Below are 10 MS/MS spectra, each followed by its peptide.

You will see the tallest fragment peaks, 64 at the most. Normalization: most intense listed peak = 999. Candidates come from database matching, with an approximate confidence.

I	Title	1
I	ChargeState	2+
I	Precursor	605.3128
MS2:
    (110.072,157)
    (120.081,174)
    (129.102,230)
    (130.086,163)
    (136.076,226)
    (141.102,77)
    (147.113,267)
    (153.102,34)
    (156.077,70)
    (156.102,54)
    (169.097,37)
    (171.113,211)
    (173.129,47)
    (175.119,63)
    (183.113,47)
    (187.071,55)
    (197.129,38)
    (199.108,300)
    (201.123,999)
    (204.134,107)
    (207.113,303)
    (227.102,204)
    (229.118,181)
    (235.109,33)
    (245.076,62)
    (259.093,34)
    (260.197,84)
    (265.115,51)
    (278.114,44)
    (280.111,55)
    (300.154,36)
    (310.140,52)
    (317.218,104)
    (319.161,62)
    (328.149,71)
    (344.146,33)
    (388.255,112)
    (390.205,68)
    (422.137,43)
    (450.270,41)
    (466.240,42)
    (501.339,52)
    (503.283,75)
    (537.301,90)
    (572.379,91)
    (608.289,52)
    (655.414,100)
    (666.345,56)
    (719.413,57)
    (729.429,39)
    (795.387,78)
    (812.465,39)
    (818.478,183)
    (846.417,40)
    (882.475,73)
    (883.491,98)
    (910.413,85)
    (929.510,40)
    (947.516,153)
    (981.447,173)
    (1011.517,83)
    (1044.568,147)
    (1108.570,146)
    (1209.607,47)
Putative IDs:
1. TPEYM(ox)ALAGIK: high, 99%
Chemical formula: C54H88N12O17S | Precursor error: -0.1 ppm | Matched intensity: 42% | Cleavages seen: 10 of 10 | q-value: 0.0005 | Precursor neutral mass: 1208.611 Da
Marked peaks:
147.113 y1
260.197 y2
317.218 y3
388.255 y4
501.339 y5
572.379 y6
719.413 y7
882.475 y8
1011.517 y9
1108.570 y10
199.108 b2
328.149 b3
129.102 y1-H2O
130.086 y1-NH3
655.414 y7-CH4SO
818.478 y8-CH4SO
947.516 y9-CH4SO
1044.568 y10-CH4SO
310.140 b3-H2O
171.113 a2
300.154 a3
136.076 imm(Y)

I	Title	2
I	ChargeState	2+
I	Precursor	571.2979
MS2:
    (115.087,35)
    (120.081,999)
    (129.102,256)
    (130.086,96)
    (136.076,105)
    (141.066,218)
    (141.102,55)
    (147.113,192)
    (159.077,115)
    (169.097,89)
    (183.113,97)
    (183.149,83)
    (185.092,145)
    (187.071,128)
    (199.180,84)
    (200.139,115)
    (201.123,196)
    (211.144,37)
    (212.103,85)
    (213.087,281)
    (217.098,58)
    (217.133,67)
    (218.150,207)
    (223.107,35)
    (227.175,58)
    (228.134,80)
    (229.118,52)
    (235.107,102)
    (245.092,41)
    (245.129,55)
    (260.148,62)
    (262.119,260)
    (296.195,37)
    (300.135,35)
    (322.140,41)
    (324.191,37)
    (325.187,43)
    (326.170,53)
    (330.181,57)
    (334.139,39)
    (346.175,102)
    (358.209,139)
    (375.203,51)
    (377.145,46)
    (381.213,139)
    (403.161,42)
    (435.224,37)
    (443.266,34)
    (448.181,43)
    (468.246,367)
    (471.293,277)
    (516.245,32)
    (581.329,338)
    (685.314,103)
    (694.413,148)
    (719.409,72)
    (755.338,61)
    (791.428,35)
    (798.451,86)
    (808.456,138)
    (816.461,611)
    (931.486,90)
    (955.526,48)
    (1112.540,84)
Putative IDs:
1. ADFNIISYAK: high, 99%
Chemical formula: C53H80N12O16 | Precursor error: -0.2 ppm | Matched intensity: 56% | Cleavages seen: 8 of 9 | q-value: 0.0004 | Source protein: SFRICE_022461 (SFRICE_022461, A0A2H1VD59) | Precursor neutral mass: 1140.581 Da
Marked peaks:
147.113 y1
218.150 y2
381.213 y3
468.246 y4
581.329 y5
694.413 y6
808.456 y7
955.526 y8
187.071 b2
334.139 b3
448.181 b4
129.102 y1-H2O
130.086 y1-NH3
200.139 y2-H2O
201.123 y2-NH3
791.428 y7-NH3
159.077 a2
199.180 internal-II-CO
227.175 internal-II
228.134 internal-NI
235.107 internal-YA
262.119 internal-FN
322.140 internal-SYA
375.203 internal-FNI
377.145 internal-DFN
435.224 internal-ISYA
120.081 imm(F)
136.076 imm(Y)

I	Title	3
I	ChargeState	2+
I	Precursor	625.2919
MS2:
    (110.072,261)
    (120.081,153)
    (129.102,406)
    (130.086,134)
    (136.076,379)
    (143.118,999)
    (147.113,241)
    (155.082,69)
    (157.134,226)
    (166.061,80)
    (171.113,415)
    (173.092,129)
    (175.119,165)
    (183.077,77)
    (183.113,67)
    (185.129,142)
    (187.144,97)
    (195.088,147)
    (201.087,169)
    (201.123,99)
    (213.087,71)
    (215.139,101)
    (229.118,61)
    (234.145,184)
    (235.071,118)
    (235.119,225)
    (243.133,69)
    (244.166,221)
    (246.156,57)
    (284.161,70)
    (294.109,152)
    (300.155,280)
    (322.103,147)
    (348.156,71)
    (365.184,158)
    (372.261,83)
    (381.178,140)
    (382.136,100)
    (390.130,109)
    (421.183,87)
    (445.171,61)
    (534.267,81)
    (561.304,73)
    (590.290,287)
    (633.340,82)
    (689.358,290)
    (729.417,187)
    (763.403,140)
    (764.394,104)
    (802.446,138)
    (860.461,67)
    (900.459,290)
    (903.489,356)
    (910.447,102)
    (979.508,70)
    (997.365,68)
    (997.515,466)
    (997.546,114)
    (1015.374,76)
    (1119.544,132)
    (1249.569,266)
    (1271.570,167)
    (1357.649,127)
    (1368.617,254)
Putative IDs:
1. (pyro)-QDYMDEIKPK: fairly high, 90%
Chemical formula: C55H84N12O19S | Precursor error: -0.3 ppm | Matched intensity: 17% | Cleavages seen: 5 of 9 | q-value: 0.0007 | Precursor neutral mass: 1248.569 Da
Marked peaks:
147.113 y1
244.166 y2
372.261 y3
729.417 y6
860.461 y7
390.130 b3
129.102 y1-H2O
130.086 y1-NH3
136.076 imm(Y)

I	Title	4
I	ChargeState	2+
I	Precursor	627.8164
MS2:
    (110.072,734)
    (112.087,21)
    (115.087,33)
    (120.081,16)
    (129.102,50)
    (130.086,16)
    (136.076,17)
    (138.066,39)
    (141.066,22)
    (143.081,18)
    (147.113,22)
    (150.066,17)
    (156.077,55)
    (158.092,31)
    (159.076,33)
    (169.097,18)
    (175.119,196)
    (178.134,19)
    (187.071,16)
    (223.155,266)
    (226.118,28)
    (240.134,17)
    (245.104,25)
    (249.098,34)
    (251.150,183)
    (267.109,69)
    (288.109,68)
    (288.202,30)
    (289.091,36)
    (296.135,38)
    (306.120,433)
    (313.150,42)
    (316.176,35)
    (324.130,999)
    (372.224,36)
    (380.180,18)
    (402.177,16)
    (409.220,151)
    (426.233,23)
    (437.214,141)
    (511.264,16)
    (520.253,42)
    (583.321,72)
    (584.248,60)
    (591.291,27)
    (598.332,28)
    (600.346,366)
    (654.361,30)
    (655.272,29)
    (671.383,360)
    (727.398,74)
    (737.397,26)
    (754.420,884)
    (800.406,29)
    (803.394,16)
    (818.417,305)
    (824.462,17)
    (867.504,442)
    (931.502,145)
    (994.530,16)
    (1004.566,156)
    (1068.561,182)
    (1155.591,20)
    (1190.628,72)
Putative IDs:
1. GEHIM(ox)APSQLR: high, 99%
Chemical formula: C52H87N17O17S | Precursor error: -0.3 ppm | Matched intensity: 88% | Cleavages seen: 7 of 10 | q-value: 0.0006 | Precursor neutral mass: 1253.618 Da
Marked peaks:
175.119 y1
288.202 y2
600.346 y5
671.383 y6
818.417 y7
931.502 y8
1068.561 y9
187.071 b2
324.130 b3
437.214 b4
584.248 b5
158.092 y1-NH3
583.321 y5-NH3
654.361 y6-NH3
754.420 y7-CH4SO
800.406 y7-H2O
867.504 y8-CH4SO
1004.566 y9-CH4SO
306.120 b3-H2O
520.253 b5-CH4SO
591.291 b6-CH4SO
159.076 a2
296.135 a3
409.220 a4
169.097 internal-AP
223.155 internal-HI-CO
249.098 internal-EH-H2O
251.150 internal-HI
267.109 internal-EH
313.150 internal-PSQ
426.233 internal-PSQL
110.072 imm(H)
112.087 imm(R-NH3)

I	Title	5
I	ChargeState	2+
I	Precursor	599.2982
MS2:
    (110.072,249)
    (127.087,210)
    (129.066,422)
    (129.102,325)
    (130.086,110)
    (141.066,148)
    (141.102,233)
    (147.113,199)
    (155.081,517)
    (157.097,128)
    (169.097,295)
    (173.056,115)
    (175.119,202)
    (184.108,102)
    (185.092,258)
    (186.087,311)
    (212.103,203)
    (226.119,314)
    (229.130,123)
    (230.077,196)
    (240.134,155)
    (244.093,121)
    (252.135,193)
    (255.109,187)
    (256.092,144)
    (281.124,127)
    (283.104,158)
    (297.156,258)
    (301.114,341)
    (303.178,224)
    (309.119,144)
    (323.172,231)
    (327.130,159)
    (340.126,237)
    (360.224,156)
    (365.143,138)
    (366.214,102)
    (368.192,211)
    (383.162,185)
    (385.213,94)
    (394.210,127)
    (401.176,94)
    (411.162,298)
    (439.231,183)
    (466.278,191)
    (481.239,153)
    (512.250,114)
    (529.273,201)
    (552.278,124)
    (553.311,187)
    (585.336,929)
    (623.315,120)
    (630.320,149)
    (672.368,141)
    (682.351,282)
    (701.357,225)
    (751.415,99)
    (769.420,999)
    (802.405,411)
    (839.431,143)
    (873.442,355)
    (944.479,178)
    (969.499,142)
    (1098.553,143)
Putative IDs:
1. GAGDGAPSPGAAAAK: high, 99%
Chemical formula: C49H80N16O19 | Precursor error: +2.7 ppm | Matched intensity: 44% | Cleavages seen: 8 of 14 | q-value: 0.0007 | Source protein: lysoplasmalogenase (LOC118271261, A0A9R0D7E0) | Precursor neutral mass: 1196.582 Da
Marked peaks:
147.113 y1
360.224 y4
585.336 y7
672.368 y8
769.420 y9
385.213 y9++
129.066 b2
186.087 b3
301.114 b4
129.102 y1-H2O
130.086 y1-NH3
751.415 y9-H2O
283.104 b4-H2O
340.126 b5-H2O
411.162 b6-H2O
226.119 internal-GAP
230.077 internal-GDG
244.093 internal-AGD
297.156 internal-PGAA
368.192 internal-PGAAA
439.231 internal-PGAAAA
481.239 internal-PSPGAA

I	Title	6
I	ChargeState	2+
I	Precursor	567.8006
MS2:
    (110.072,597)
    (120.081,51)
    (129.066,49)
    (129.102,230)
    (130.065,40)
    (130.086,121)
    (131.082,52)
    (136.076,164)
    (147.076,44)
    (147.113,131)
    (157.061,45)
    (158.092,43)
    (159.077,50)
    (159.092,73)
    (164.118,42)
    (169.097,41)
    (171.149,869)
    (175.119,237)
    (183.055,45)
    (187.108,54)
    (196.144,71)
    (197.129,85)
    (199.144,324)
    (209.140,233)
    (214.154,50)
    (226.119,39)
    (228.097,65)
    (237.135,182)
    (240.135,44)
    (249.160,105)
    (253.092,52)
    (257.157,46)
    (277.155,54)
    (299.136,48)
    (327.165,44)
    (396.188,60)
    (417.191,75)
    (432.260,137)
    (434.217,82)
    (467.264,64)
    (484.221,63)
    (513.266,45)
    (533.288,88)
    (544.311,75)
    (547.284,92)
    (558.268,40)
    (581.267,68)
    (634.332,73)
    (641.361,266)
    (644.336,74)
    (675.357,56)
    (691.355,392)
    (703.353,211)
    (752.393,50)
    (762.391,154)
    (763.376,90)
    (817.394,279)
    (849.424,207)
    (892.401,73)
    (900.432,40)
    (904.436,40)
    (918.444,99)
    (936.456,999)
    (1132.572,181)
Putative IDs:
1. VVSSAGTVC(cam)VR: high, 99%
Chemical formula: C46H83N15O16S | Precursor error: +0.3 ppm | Matched intensity: 46% | Cleavages seen: 8 of 10 | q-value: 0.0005 | Precursor neutral mass: 1133.587 Da
Marked peaks:
175.119 y1
434.217 y3
533.288 y4
634.332 y5
691.355 y6
762.391 y7
849.424 y8
936.456 y9
199.144 b2
158.092 y1-NH3
257.157 y2-NH3
417.191 y3-NH3
918.444 y9-H2O
171.149 a2
129.066 internal-AG
131.082 internal-SA-CO
159.077 internal-SA
169.097 internal-VS-H2O
187.108 internal-VS

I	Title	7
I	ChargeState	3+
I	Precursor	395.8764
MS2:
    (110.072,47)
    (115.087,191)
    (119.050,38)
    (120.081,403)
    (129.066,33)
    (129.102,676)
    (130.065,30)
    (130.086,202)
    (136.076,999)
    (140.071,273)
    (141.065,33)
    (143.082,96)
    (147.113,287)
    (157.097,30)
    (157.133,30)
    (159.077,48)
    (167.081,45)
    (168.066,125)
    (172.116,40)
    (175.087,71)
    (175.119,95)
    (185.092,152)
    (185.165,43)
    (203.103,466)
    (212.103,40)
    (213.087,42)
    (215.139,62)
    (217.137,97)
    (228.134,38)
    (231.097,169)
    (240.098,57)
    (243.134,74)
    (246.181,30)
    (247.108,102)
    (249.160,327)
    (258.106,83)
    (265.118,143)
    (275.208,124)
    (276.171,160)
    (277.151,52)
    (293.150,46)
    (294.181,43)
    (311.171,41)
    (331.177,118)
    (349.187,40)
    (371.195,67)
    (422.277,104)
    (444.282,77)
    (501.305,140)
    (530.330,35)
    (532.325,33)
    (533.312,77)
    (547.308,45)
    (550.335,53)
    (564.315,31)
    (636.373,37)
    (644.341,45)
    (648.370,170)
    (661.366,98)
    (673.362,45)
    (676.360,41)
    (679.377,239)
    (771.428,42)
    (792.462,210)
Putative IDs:
1. TEYLEQFKK: high, 99%
Chemical formula: C55H84N12O17 | Precursor error: -0.3 ppm | Matched intensity: 59% | Cleavages seen: 7 of 8 | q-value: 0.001 | Precursor neutral mass: 1184.607 Da
Marked peaks:
147.113 y1
275.208 y2
422.277 y3
550.335 y4
679.377 y5
792.462 y6
231.097 b2
129.102 y1-H2O
130.086 y1-NH3
532.325 y4-H2O
533.312 y4-NH3
661.366 y5-H2O
213.087 b2-H2O
203.103 a2
215.139 internal-LE-CO
240.098 internal-EQ-H2O
243.134 internal-LE
258.106 internal-EQ
276.171 internal-FK
371.195 internal-LEQ
120.081 imm(F)
136.076 imm(Y)

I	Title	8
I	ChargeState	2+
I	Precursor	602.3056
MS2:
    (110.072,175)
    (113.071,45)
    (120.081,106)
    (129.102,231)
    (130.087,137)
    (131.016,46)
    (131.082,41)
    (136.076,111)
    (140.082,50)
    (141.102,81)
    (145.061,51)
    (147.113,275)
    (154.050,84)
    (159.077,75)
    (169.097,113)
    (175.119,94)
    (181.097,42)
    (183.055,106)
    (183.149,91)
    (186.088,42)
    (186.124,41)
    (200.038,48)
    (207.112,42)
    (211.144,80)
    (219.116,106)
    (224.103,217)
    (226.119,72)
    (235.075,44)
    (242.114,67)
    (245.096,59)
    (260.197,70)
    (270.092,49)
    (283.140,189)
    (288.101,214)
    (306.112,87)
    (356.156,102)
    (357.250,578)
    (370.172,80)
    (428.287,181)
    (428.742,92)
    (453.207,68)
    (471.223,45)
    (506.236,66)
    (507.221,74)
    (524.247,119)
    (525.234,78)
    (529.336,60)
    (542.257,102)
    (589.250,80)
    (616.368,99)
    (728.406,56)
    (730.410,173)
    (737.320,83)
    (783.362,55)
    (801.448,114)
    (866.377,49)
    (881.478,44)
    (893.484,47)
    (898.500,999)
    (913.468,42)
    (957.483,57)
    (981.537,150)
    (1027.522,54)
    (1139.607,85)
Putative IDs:
1. ASM(ox)PANSTAPLK: high, 99%
Chemical formula: C50H86N14O18S | Precursor error: +0.1 ppm | Matched intensity: 66% | Cleavages seen: 10 of 11 | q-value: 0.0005 | Source protein: SFRICE_000344 (LOC118277855, A0A2H1WPP5) | Precursor neutral mass: 1202.597 Da
Marked peaks:
147.113 y1
260.197 y2
357.250 y3
428.287 y4
529.336 y5
616.368 y6
730.410 y7
801.448 y8
898.500 y9
159.077 b2
306.112 b3
129.102 y1-H2O
130.087 y1-NH3
881.478 y9-NH3
981.537 y10-CH4SO
1027.522 y10-H2O
242.114 b3-CH4SO
288.101 b3-H2O
524.247 b6-CH4SO
783.362 b9-CH4SO
131.082 a2
141.102 internal-PA-CO
169.097 internal-PA
183.149 internal-PL-CO
186.088 internal-AN
211.144 internal-PL
235.075 internal-SM(ox)
245.096 internal-M(ox)P
283.140 internal-PAN
370.172 internal-PANS
471.223 internal-PANST
542.257 internal-PANSTA

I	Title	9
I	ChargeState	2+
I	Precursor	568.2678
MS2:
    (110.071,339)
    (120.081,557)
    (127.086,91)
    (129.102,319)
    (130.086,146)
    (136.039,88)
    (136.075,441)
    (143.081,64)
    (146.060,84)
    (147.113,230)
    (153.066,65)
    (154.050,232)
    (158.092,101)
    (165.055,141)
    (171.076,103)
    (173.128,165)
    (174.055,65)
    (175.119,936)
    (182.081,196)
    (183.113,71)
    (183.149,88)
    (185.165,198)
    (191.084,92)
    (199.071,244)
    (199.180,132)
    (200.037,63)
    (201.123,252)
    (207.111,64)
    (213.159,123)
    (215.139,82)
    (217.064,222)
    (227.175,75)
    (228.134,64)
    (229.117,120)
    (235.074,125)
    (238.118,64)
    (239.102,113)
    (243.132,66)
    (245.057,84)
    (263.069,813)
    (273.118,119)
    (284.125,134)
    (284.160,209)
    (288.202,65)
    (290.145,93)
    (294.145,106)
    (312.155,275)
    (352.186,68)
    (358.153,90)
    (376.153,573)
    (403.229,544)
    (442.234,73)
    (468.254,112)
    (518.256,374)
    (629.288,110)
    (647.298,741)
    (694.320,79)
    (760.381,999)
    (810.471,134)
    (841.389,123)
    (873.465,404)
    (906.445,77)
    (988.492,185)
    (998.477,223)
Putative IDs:
1. M(ox)DLLEDLDR: high, 99%
Chemical formula: C46H78N12O19S | Precursor error: -1.4 ppm | Matched intensity: 55% | Cleavages seen: 8 of 8 | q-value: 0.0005 | Precursor neutral mass: 1134.521 Da
Marked peaks:
175.119 y1
290.145 y2
403.229 y3
518.256 y4
647.298 y5
760.381 y6
873.465 y7
988.492 y8
263.069 b2
376.153 b3
158.092 y1-NH3
273.118 y2-NH3
629.288 y5-H2O
199.071 b2-CH4SO
245.057 b2-H2O
312.155 b3-CH4SO
235.074 a2
199.180 internal-LL-CO
201.123 internal-DL-CO
215.139 internal-LE-CO
227.175 internal-LL
229.117 internal-DL
243.132 internal-LE

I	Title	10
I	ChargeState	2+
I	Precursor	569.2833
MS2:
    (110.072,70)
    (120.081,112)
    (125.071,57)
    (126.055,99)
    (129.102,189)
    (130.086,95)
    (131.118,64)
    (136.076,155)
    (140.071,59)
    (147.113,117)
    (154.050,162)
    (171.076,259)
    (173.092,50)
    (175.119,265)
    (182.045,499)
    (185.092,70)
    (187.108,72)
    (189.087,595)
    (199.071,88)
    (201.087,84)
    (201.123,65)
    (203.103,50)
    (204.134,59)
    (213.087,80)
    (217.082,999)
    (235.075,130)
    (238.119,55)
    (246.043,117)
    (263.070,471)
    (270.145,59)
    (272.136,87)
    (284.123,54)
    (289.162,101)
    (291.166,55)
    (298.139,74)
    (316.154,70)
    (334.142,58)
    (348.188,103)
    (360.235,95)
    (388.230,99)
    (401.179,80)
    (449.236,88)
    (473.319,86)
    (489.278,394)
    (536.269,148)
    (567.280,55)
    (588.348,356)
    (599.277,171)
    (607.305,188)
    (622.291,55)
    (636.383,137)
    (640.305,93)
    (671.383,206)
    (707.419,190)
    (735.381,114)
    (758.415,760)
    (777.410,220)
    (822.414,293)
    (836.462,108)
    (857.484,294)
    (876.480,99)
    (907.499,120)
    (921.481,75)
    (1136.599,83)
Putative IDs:
1. SEVSM(ox)VTVNR: high, 99%
Chemical formula: C45H80N14O18S | Precursor error: +2.2 ppm | Matched intensity: 47% | Cleavages seen: 8 of 9 | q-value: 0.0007 | Precursor neutral mass: 1136.552 Da
Marked peaks:
175.119 y1
289.162 y2
388.230 y3
489.278 y4
588.348 y5
735.381 y6
822.414 y7
921.481 y8
217.082 b2
316.154 b3
272.136 y2-NH3
671.383 y6-CH4SO
758.415 y7-CH4SO
857.484 y8-CH4SO
199.071 b2-H2O
298.139 b3-H2O
189.087 a2
334.142 internal-VSM(ox)

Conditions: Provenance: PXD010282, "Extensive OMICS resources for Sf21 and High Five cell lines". The study's record names Spodoptera frugiperda and Trichoplusia ni. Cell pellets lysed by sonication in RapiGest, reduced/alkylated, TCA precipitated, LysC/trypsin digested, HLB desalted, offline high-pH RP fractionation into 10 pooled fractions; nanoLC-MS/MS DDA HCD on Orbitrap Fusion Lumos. The digest was prepared with trypsin. Peaks come from MaxQuant's processed lists, in which most multiply charged fragments are given as 1+.